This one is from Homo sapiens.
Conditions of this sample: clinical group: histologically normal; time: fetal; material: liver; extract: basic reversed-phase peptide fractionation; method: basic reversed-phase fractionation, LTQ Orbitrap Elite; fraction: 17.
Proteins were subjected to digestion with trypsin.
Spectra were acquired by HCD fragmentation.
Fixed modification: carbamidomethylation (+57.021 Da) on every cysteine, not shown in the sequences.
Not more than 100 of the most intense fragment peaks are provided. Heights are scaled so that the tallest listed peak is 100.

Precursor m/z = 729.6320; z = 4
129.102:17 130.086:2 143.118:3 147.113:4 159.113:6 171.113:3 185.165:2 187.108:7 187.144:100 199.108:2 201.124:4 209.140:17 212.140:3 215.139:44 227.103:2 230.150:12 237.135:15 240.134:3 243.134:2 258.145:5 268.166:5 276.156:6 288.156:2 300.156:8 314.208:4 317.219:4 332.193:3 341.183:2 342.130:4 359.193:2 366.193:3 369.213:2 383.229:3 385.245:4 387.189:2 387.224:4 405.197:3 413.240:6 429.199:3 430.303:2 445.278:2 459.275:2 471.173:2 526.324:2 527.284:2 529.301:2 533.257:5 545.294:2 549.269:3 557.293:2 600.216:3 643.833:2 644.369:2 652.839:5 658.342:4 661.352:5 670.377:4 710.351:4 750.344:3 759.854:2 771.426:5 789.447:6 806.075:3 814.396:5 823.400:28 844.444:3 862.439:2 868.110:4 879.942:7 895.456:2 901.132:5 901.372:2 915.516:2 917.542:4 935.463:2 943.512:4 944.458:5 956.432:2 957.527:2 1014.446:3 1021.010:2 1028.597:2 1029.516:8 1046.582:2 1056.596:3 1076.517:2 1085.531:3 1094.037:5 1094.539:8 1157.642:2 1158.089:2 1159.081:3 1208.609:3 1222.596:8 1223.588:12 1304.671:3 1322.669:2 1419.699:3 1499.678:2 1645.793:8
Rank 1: TLVSVTKEGLELPEDEEEKKKQEEK, probability 99%
Modified residues: none | Chemical formula: C125H211N31O48 | Share of listed intensity explained: 74% | Bonds covered: 20 of 24 | Organism: Homo sapiens | Precursor neutral mass: 2914.499 Da
Annotated peaks: 187.144 a2; 215.139 b2; 823.400 y13^2+; 129.102 y1-H2O; 230.150 internal TK; 300.156 internal EGL; 1094.539 y18^2+ isotope; 1029.516 y17^2+; 1645.793 y13; 187.108 internal VS; 879.942 y14^2+; 413.240 internal GLEL; 159.113 internal VS-CO; 276.156 y2; 789.447 y6; 661.352 y5; 901.132 y23^3+; 1094.037 y18^2+; 814.396 y13-H2O^2+; 533.257 y4; 944.458 y15^2+; 652.839 y10^2+; 258.145 y2-H2O; 342.130 internal PED; 314.208 b3; 868.110 y22^3+; 387.224 internal VSVT; 147.113 y1; 917.542 y7; 201.124 internal VT; 710.351 y11^2+; 1208.609 y20^2+; 143.118 internal GL-CO; 1085.531 y18-NH3^2+; 1304.671 y10; 806.075 y20^3+; 171.113 internal GL; 600.216 internal PEDEE; 383.229 b4-H2O; 212.140 internal TK-H2O; 429.199 internal EGLE; 405.197 y3; 1419.699 y11; 549.269 y13^3+; 227.103 internal PE; 1046.582 y8; 862.439 b16-NH3^2+; 130.086 y1-NH3; 288.156 internal SVT; 471.173 internal PEDE; 915.516 b9; 243.134 internal LE; 459.275 y7^2+; 359.193 internal TKE; 1157.642 b11; 1158.089 y19^2+; 1021.010 y17-NH3^2+; 387.189 y3-H2O; 341.183 internal TKE-H2O; 935.463 b17^2+; 199.108 internal PE-CO; 1028.597 b10; 643.833 y10-H2O^2+